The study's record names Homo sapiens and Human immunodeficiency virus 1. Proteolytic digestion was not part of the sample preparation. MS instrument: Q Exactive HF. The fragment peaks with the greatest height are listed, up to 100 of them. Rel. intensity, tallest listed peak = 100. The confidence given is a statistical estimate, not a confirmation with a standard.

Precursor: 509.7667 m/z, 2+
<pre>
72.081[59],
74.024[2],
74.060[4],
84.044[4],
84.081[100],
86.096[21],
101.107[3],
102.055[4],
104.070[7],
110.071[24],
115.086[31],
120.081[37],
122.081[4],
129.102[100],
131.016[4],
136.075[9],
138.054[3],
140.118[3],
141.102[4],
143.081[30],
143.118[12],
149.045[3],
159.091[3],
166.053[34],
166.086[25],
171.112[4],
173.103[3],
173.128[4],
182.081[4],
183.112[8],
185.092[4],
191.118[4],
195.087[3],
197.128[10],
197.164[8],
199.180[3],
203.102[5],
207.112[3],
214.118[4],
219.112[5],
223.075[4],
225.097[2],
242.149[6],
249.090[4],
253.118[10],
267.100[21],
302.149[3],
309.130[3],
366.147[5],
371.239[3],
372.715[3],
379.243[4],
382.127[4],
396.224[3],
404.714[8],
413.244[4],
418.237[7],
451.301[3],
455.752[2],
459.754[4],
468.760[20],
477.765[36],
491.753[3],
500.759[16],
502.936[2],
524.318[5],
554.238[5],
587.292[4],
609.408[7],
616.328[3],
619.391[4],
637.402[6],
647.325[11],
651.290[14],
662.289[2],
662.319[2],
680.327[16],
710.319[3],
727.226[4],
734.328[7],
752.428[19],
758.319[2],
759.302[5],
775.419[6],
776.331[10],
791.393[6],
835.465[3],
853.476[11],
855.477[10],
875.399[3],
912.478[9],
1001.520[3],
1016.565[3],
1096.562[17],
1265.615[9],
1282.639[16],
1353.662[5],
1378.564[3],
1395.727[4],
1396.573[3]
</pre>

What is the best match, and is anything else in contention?
[Gln->pyro-Glu]-QVKGKIDTM[Oxidation]
Certainty: very strong, 99%

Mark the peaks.
K-NH3 immonium 84.081, V immonium 72.081, parent-CH4SO 2+ 477.765, y1 166.053, L/I immonium 86.096, y2 267.100, b7 752.428, y6 680.327, parent-H2O 2+ 500.759, b8 853.476, y7 2+ 404.714, a2 183.112, b8-H2O 2+ 418.237, a6 609.408, b6 637.402, y7-NH3 791.393, b5 524.318, y2-CH4SO 203.102, a1 84.044, y2-H2O 249.090, T immonium 74.060, b6-H2O 619.391, y3 382.127, y1-CH4SO 102.055, b4 396.224, y6-CH4SO 616.328, K immonium 101.107, y7-CH4SO 2+ 372.715, b8-H2O 835.465, y6-H2O 662.319

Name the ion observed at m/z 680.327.
m/z 680.327 represents y6, namely the last 6 residues (GKIDTM), charge 1+.

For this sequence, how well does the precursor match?
The calculated m/z equals 509.7655; accordingly, the error equals +2.3 ppm.

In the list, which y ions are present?
y1, y2, y3, y6 and y7.

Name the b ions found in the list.
b4, b5, b6, b7 and b8.